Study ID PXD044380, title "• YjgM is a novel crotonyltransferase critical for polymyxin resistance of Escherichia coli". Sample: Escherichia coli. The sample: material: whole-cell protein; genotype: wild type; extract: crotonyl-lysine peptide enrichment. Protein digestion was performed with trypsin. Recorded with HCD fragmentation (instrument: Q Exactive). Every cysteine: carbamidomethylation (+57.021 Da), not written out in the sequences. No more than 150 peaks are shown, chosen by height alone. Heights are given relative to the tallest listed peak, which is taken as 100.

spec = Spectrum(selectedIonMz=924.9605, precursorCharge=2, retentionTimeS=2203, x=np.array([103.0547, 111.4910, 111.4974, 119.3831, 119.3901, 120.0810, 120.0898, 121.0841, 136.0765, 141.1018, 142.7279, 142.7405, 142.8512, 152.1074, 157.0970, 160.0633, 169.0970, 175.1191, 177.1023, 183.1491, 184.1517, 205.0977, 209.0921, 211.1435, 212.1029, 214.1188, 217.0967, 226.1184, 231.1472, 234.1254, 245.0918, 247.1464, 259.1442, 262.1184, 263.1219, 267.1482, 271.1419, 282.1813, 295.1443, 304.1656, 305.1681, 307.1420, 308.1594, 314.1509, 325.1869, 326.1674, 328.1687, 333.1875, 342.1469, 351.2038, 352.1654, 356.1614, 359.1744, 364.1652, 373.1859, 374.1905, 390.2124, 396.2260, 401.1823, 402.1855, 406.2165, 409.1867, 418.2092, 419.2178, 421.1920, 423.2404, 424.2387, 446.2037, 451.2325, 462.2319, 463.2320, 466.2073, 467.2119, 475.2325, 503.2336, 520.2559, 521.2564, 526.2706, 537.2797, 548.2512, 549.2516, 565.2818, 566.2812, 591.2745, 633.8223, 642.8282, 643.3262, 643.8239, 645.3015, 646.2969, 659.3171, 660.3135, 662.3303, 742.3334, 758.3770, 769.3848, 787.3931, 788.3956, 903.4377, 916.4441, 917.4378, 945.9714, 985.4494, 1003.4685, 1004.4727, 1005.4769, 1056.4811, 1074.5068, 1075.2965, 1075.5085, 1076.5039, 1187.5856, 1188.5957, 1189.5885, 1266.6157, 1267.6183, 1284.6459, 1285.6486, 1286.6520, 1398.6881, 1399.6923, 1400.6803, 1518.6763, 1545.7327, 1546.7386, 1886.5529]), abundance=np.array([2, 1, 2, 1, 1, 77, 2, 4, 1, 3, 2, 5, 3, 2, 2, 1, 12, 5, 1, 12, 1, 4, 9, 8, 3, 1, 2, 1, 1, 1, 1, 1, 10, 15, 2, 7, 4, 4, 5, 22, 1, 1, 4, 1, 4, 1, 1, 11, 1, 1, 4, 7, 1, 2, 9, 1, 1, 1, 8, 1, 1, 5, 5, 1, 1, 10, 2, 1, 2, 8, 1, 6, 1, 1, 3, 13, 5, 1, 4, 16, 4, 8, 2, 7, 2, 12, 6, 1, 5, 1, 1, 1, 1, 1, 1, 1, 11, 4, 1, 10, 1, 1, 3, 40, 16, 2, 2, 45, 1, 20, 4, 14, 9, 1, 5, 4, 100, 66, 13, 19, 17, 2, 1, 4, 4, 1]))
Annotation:
* 175.1191 = y(1)
* 333.1875 = y(3)
* 462.2319 = y(4)
* 591.2745 = y(5)
* 787.3931 = y(6)
* 916.4441 = y(7)
* 1003.4685 = y(8)
* 1074.5068 = y(9)
* 1187.5856 = y(10)
* 1284.6459 = y(11)
* 642.8282 = y(11)²⁺
* 1398.6881 = y(12)
* 157.0970 = b(2)
* 304.1656 = b(3)
* 451.2325 = b(4)
* 565.2818 = b(5)
* 662.3303 = b(6)
* 259.1442 = y(2)-NH3
* 769.3848 = y(6)-H2O
* 985.4494 = y(8)-H2O
* 633.8223 = y(11)-H2O²⁺
* 548.2512 = b(5)-NH3
* 645.3015 = b(6)-NH3
* 423.2404 = a(4)
* 537.2797 = a(5)
* 177.1023 = int GF-CO
* 183.1491 = int PI-CO
* 205.0977 = int GF
* 211.1435 = int PI
* 212.1029 = int NP
* 234.1254 = int FN-CO
* 262.1184 = int FN
* 267.1482 = int FF-CO
* 282.1813 = int PIA
* 295.1443 = int FF
* 325.1869 = int NPI
* 352.1654 = int GFF
* 359.1744 = int FNP
* 396.2260 = int NPIA
* 409.1867 = int FFN
* 466.2073 = int GFFN
* 120.0810 = Imm-F
* 121.0841 = Imm-F iso1
* 184.1517 = int PI-CO iso1
* 263.1219 = int FN iso1
* 305.1681 = b(3) iso1
* 463.2320 = y(4) iso1
* 467.2119 = int GFFN iso1
* 549.2516 = b(5)-NH3 iso1
* 566.2812 = b(5) iso1
* 643.3262 = y(11)²⁺ iso1
* 643.8239 = y(11)²⁺ iso2
* 788.3956 = y(6) iso1
* 1004.4727 = y(8) iso1
* 1005.4769 = y(8) iso2
* 1075.5085 = y(9) iso1
* 1076.5039 = y(9) iso2
* 1188.5957 = y(10) iso1
* 1285.6486 = y(11) iso1
* 1286.6520 = y(11) iso2
* 1399.6923 = y(12) iso1
Leading candidate: VGFFNPIASEK[Crotonyl]EEGTR
Confidence: firm, 99%
Species: Escherichia coli